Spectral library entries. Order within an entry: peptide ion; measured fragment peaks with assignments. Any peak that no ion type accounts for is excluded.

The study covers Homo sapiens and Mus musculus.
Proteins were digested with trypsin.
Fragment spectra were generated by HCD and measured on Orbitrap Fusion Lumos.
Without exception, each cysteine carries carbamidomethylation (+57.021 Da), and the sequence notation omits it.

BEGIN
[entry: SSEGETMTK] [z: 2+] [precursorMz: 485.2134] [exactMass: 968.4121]
  [147.076, 35] "a2+"
  [147.113, 15] "y1+"
  [157.061, 12] "b2-H2O+"
  [175.071, 23] "b2+"
  [189.087, 10] "int SE-CO"
  [199.071, 7] "int SE-H2O"
  [217.082, 10] "int SE"
  [248.161, 17] "y2+"
  [286.104, 14] "b3-H2O+"
  [379.201, 18] "y3+"
  [480.249, 26] "y4+"
  [609.290, 13] "y5+"
  [648.303, 8] "y6-H2O+"
  [666.313, 100] "y6+"
  [777.345, 28] "y7-H2O+"
  [795.356, 78] "y7+"
  [882.389, 16] "y8+"
END
Confidence: secure, 99%

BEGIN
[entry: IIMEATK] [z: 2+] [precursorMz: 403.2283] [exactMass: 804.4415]
  [147.113, 14] "y1+"
  [173.092, 3] "int AT"
  [199.181, 67] "a2+"
  [217.137, 3] "int IM-CO"
  [227.176, 12] "b2+"
  [230.150, 6] "y2-H2O+"
  [233.096, 4] "int ME-CO"
  [245.132, 3] "int IM"
  [248.161, 30] "y2+"
  [261.091, 15] "int ME"
  [301.188, 4] "y3-H2O+"
  [319.198, 32] "y3+"
  [332.128, 13] "int MEA"
  [374.175, 4] "int IME"
  [430.230, 6] "y4-H2O+"
  [433.176, 7] "int MEAT"
  [448.241, 17] "y4+"
  [561.271, 7] "y5-H2O+"
  [579.281, 100] "y5+"
  [674.356, 3] "y6-H2O+"
  [692.366, 42] "y6+"
END
Confidence: secure, 99%

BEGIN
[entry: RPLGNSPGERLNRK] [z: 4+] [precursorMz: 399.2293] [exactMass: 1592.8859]
  [147.113, 23] "y1+"
  [254.161, 36] "b2+"
  [323.858, 18] "y8+++"
  [367.245, 15] "b3+"
  [424.267, 33] "b4+"
  [436.757, 50] "y7++"
  [476.769, 11] "y8-NH3++"
  [485.283, 100] "y8++"
  [510.315, 9] "a5+"
  [528.799, 12] "y9++"
  [538.309, 55] "b5+"
  [585.819, 7] "y10++"
  [597.347, 6] "a6+"
  [605.818, 10] "y11-NH3++"
  [614.332, 8] "y11++"
  [625.342, 6] "b6+"
END
Confidence: secure, 99%

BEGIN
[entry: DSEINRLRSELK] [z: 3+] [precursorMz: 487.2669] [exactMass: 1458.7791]
  [147.113, 14] "y1+"
  [175.072, 13] "a2+"
  [203.066, 5] "b2+"
  [260.197, 20] "y2+"
  [314.099, 4] "b3-H2O+"
  [448.925, 30] "y11+++"
  [481.264, 14] "prec-H2O+++"
  [481.597, 15] "prec-NH3+++"
  [492.765, 3] "b8++"
  [499.790, 5] "y8-NH3++"
  [508.304, 5] "y8++"
  [536.282, 3] "b9++"
  [555.841, 4] "y9-H2O++"
  [556.333, 10] "y9-NH3++"
  [564.846, 17] "y9++"
  [591.797, 10] "b10-H2O++"
  [600.802, 100] "b10++"
  [620.362, 10] "y10-H2O++"
  [620.857, 15] "y10-NH3++"
  [629.368, 33] "y10++"
  [648.339, 4] "b11-H2O++"
  [657.345, 36] "b11++"
  [663.878, 6] "y11-H2O++"
  [664.374, 6] "y11-NH3++"
  [672.883, 18] "y11++"
END
Confidence: secure, 99%

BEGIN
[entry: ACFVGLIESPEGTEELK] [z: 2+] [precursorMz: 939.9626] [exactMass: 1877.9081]
  [232.075, 86] "b2+"
  [379.144, 74] "b3+"
  [407.175, 9] "int CFV"
  [450.217, 9] "a4+"
  [478.211, 10] "b4+"
  [518.283, 11] "y4+"
  [535.233, 18] "b5+"
  [620.323, 21] "a6+"
  [643.257, 11] "int PEGTEE"
  [648.317, 27] "b6+"
  [676.351, 24] "y6+"
  [902.445, 92] "y8+"
  [989.477, 85] "y9+"
  [1100.507, 22] "y10-H2O+"
  [1118.520, 85] "y10+"
  [1231.603, 84] "y11+"
  [1232.605, 87] "y11+ isotope"
  [1344.686, 18] "y12+"
  [1345.688, 23] "y12+ isotope"
  [1401.707, 76] "y13+"
  [1402.710, 100] "y13+ isotope"
  [1500.774, 19] "y14+"
  [1501.777, 31] "y14+ isotope"
END
Confidence: secure, 99%